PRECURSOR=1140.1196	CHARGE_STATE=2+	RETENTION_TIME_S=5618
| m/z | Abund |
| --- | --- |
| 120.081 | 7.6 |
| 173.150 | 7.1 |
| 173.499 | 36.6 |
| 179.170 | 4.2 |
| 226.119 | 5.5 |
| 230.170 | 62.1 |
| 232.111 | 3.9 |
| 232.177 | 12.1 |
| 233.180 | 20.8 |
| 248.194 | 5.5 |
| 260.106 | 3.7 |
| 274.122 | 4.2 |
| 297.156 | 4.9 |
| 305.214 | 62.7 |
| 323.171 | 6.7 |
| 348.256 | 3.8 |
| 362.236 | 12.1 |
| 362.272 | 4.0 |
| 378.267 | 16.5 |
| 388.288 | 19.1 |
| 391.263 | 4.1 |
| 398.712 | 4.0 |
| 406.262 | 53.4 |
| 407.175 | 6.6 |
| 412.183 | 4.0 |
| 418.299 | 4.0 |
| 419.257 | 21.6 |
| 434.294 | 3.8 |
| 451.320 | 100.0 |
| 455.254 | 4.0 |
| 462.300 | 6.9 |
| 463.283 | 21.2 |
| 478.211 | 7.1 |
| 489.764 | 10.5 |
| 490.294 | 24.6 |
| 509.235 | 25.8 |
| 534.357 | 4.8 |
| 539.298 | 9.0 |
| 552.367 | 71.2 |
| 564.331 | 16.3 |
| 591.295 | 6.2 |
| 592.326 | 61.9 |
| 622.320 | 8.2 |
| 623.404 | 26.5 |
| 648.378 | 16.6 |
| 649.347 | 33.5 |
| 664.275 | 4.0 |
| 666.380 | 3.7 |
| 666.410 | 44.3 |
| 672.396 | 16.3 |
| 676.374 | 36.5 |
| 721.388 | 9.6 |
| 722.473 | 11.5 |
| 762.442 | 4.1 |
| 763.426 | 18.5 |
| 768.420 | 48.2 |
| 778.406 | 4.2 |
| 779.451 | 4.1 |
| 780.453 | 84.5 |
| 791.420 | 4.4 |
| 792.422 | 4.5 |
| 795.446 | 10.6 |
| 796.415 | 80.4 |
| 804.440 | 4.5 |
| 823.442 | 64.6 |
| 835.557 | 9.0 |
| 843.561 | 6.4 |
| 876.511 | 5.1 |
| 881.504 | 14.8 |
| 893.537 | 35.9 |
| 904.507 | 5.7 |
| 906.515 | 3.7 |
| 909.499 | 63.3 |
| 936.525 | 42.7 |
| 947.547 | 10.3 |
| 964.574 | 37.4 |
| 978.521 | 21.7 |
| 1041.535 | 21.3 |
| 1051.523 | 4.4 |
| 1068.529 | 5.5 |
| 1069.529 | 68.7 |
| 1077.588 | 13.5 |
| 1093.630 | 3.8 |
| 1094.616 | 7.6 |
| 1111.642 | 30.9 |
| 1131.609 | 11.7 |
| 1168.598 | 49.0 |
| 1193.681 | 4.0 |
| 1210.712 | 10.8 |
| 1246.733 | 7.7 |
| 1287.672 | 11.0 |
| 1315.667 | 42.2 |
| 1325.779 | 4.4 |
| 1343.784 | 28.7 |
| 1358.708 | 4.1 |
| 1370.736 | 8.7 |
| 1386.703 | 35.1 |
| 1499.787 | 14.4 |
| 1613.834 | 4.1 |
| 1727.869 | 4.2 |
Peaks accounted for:
120.081 imm(F)
232.111 C[+57.0215]V-CO internal
260.106 C[+57.0215]V internal
274.122 LC[+57.0215] internal
305.214 intact tag
378.267 a1+
406.262 b1+
407.175 C[+57.0215]VF internal
434.294 y1-NH3+
451.320 y1+
463.283 b2+
478.211 GFLC[+57.0215] internal
534.357 y2-H2O+
552.367 y2+
564.331 a3+
592.326 b3+
649.347 b4+
666.410 y3+
762.442 y4-H2O+
763.426 y4-NH3+
768.420 a5+
778.406 b5-H2O+
780.453 y4+
796.415 b5+
876.511 y5-NH3+
881.504 a6+
893.537 y5+
909.499 b6+
947.547 y6-NH3+
964.574 y6+
1041.535 a7+
1051.523 b7-H2O+
1069.529 b7+
1093.630 y7-H2O+
1094.616 y7-NH3+
1111.642 y7+
1131.609 p-NH3++
1168.598 b8+
1193.681 y8-NH3+
1210.712 y8+
1287.672 a9+
1315.667 b9+
1358.708 a10+
1370.736 y9+
1386.703 b10+
1499.787 b11+
1613.834 b12+
1727.869 b13+
Putative IDs: {"[+304.2071]-TGEGFLC[+57.0215]VFAINNTK[+304.2071]": "99%"}
PTMs: a TMTpro tag on the N-terminus, carbamidomethylation on C7 and a TMTpro tag on K15
Formula: C90[13C]14H165N21[15N]4O29S
Calculated mass: 2278.2277 Da
Mass error: -1.3 ppm
Matched intensity: 64%
Order taken from the database: none

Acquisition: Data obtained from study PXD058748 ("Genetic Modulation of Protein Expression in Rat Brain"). Species sampled: Rattus norvegicus. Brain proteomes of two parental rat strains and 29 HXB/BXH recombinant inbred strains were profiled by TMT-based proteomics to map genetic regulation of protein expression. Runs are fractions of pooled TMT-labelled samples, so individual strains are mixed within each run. Sample conditions: material: whole brain. The peptides come from proteins digested with trypsin. Setup: Orbitrap Fusion, HCD.